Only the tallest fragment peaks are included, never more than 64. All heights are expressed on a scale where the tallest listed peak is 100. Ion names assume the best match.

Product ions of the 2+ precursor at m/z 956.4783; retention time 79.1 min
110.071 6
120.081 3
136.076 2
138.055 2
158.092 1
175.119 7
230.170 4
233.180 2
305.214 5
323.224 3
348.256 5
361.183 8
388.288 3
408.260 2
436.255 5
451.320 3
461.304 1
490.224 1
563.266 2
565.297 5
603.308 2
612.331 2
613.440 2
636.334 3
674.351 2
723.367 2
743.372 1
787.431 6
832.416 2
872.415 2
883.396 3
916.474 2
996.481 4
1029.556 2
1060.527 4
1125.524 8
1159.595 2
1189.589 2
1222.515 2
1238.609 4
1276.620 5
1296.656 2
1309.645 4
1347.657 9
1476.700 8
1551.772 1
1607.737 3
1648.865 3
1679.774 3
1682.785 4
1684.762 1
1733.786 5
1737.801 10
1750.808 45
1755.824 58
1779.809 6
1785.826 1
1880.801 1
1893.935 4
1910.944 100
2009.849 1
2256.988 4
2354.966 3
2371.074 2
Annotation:
mz,ion
175.119,y1
361.183,y3
490.224,y4
603.308,y5
674.351,y6
787.431,y7
916.474,y8
1029.556,y9
1189.589,y10
1276.620,y11
1347.657,y12
1476.700,y13
436.255,b1
565.297,b2
636.334,b3
723.367,b4
883.396,b5
996.481,b6
1125.524,b7
1238.609,b8
1309.645,b9
1551.772,b11
158.092,y1-NH3
408.260,a1
305.214,tag ion
First choice: (tmtpro)-MEASC(cam)LELALEGER
Certainty: 99%
Also possible: none close
Monoisotopic mass: 1910.9402 Da
Error: +0.9 ppm
Explained intensity: 25%
Cleavages seen: 12 of 13
Residues whose order the peaks leave open: G12-E13

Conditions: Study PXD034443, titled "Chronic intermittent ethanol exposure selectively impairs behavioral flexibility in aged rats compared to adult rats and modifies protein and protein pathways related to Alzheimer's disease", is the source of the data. The sample is from Rattus norvegicus. Experimental condition: material: hippocampus; time: young adult (8 weeks old at start); tmt mix: ethanol gavage and water gavage rats; fraction: 15. Peptides were produced with trypsin as the protease. The measurements were made on Q Exactive HF.